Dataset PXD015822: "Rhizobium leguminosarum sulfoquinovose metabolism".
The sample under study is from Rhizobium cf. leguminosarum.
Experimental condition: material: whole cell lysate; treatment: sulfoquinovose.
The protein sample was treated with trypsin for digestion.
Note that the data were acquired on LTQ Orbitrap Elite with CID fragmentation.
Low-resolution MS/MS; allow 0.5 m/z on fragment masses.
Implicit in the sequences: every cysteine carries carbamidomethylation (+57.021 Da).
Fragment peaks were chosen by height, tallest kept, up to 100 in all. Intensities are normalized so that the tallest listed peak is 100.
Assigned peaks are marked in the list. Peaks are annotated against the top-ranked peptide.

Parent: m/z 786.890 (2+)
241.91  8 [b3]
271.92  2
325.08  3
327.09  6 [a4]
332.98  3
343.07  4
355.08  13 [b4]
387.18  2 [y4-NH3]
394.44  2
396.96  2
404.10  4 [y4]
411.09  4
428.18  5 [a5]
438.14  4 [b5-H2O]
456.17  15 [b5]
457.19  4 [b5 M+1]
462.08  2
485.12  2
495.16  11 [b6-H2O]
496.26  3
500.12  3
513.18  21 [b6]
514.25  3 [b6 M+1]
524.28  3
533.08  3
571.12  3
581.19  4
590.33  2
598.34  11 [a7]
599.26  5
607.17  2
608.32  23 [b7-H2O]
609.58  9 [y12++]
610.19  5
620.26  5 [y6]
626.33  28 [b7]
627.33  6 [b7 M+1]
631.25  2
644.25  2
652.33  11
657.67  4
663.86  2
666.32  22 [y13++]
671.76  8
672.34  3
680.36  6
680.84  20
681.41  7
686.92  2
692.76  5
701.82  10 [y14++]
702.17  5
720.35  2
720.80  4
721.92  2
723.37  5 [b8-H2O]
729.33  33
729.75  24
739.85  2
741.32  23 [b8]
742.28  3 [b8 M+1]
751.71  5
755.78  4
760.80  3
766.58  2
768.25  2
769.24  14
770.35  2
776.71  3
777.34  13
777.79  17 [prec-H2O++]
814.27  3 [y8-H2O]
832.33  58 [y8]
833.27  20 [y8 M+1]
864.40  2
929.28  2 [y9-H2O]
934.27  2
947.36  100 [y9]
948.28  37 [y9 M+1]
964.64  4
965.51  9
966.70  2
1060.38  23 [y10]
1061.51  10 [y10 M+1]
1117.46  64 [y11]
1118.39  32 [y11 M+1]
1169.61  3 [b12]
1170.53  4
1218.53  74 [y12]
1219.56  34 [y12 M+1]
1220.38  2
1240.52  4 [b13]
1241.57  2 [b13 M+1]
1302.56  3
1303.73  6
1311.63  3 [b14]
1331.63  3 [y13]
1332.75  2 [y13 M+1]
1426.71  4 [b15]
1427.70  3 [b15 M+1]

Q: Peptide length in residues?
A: Length: 16 residues.

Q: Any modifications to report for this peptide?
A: Modifications to report: none.

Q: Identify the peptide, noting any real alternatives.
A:
  GLAITGIDPDSEAADK, 99%